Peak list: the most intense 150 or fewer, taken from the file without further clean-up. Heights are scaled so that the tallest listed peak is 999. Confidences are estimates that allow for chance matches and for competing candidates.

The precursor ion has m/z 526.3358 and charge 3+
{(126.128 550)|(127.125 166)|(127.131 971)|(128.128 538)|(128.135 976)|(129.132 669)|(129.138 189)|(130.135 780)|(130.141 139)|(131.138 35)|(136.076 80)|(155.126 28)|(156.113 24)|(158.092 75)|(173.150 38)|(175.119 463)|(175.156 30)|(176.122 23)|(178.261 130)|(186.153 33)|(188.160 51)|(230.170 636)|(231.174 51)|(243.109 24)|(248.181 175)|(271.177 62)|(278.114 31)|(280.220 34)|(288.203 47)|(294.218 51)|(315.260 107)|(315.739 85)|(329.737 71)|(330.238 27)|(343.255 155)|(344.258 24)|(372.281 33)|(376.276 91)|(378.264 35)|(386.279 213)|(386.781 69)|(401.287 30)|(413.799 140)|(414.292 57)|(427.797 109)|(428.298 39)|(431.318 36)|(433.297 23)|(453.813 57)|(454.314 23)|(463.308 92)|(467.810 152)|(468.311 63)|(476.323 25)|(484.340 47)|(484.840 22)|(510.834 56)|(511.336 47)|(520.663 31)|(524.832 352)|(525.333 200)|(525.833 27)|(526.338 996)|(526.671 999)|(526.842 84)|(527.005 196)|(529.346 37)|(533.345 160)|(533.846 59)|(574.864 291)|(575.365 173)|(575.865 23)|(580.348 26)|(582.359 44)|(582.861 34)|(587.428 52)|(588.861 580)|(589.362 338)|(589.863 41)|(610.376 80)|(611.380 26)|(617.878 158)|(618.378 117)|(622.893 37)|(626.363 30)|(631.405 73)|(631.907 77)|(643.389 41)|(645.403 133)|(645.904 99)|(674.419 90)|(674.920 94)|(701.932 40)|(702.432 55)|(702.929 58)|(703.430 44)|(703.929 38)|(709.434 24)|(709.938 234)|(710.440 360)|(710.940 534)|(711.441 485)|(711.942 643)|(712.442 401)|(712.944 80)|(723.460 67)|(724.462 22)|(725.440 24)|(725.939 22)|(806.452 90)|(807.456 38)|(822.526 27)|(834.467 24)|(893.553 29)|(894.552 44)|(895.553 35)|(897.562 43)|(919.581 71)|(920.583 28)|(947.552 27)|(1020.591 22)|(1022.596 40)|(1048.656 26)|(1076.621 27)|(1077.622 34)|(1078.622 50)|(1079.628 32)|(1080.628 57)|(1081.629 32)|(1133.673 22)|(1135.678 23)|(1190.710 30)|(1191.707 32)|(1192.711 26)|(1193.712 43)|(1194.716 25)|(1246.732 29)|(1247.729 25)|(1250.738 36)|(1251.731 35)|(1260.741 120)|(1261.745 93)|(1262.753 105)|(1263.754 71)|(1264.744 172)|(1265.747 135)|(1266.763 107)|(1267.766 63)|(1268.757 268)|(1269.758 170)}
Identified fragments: 175.119 y1 | 288.203 y2 | 401.287 y3 | 529.346 y4 | 643.389 y5 | 806.452 y6 | 582.359 y7 2+ | 617.878 y8 2+ | 343.255 b1 | 414.292 b2 | 386.279 b3 2+ | 467.810 b4 2+ | 1048.656 b5 | 588.861 b6 2+ | 645.403 b7 2+ | 158.092 y1-NH3 | 271.177 y2-NH3 | 511.336 y4-H2O | 626.363 y5-NH3 | 580.348 b6-NH3 2+ | 315.260 a1 | 520.663 parent-NH3 3+ | 526.338 parent 3+ | 136.076 Imm-Y | 230.170 whole tag | 126.128 reporter ion | 127.125 reporter ion | 127.131 reporter ion | 128.128 reporter ion | 128.135 reporter ion | 129.132 reporter ion | 129.138 reporter ion | 130.135 reporter ion | 130.141 reporter ion | 131.138 reporter ion | 176.122 y1 M+1 | 231.174 whole tag M+1 | 344.258 b1 M+1 | 386.781 b3 2+ M+1 | 468.311 b4 2+ M+1 | 526.671 parent 3+ M+1 | 527.005 parent 3+ M+2 | 582.861 y7 2+ M+1 | 589.362 b6 2+ M+1 | 589.863 b6 2+ M+2 | 618.378 y8 2+ M+1 | 645.904 b7 2+ M+1 | 807.456 y6 M+1
Likeliest peptide: (tmt)-LAK(tmt)YNQILR
Estimated probability: 0.99
Calculated monoisotopic mass: 1575.9866 Da | Bonds covered: 8 of 8 | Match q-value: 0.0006 | Neutral mass: 1575.986 Da
Probably mixed in: (tmt)-K(tmt)APVLFSK(tmt) [z=3] - 376.276 y1 | 463.308 y2 | 610.376 y3 | 723.460 y4 | 822.526 y5 | 919.581 y6

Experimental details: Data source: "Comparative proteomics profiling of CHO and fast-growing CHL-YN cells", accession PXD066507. The sample is from Cricetulus griseus. Recorded for this sample: tmt channels: CHO-K1-IgG cells, CHL-YN-IgG cells, lung tissue (triplicates); fraction: 23. The digestion used trypsin. Instrument: Orbitrap Fusion Lumos; fragmentation: HCD.